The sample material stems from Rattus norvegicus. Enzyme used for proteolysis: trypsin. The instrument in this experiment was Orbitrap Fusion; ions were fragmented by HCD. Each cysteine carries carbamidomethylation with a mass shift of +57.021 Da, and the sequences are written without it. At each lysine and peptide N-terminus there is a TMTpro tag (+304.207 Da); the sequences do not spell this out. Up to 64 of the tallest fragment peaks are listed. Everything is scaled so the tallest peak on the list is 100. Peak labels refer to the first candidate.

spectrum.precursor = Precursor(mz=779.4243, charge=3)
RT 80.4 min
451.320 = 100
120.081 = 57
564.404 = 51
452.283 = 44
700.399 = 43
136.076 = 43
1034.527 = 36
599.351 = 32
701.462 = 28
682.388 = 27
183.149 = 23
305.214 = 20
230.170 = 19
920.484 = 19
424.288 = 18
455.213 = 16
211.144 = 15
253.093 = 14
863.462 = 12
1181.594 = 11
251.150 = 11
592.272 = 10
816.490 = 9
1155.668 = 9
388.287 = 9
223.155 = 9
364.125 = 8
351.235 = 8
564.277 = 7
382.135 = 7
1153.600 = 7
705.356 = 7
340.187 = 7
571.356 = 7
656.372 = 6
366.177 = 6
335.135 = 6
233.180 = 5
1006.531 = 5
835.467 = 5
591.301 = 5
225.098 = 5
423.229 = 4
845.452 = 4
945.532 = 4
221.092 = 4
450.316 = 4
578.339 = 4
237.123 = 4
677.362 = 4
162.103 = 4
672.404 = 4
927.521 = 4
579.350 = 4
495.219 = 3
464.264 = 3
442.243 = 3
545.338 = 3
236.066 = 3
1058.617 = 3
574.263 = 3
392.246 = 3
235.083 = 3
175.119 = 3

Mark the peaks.
y1	451.32
imm F	120.08
y2	564.40
b1	452.28
b3	700.40
imm Y	136.08
b6	1034.53
b2	599.35
y3	701.46
b3-H2O	682.39
internal-PL-CO	183.15
intact tag	305.21
b5	920.48
a1	424.29
internal-PLED	455.21
internal-PL	211.14
internal-DH	253.09
b4	863.46
b7	1181.59
internal-HL	251.15
internal-PLEDH	592.27
y4	816.49
y7	1155.67
internal-HL-CO	223.16
internal-EDH-H2O	364.13
y3++	351.24
internal-EDH	382.14
a7	1153.60
internal-PLEDHL	705.36
internal-PLE	340.19
a2	571.36
internal-DHL	366.18
internal-YGN	335.14
a6	1006.53
a4	835.47
internal-DH-CO	225.10
b4-H2O	845.45
y5	945.53
internal-YG	221.09
y7++	578.34
a3	672.40
y5-H2O	927.52
internal-LEDH	495.22
y5-H2O++	464.26
y6	1058.62

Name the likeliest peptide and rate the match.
{"FFTYGNFPLEDHLK": "99%"}

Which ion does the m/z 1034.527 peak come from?
Ion: b6. m/z: 1034.527. Corresponds to the first 6 residues (FFTYGN), charge 1+.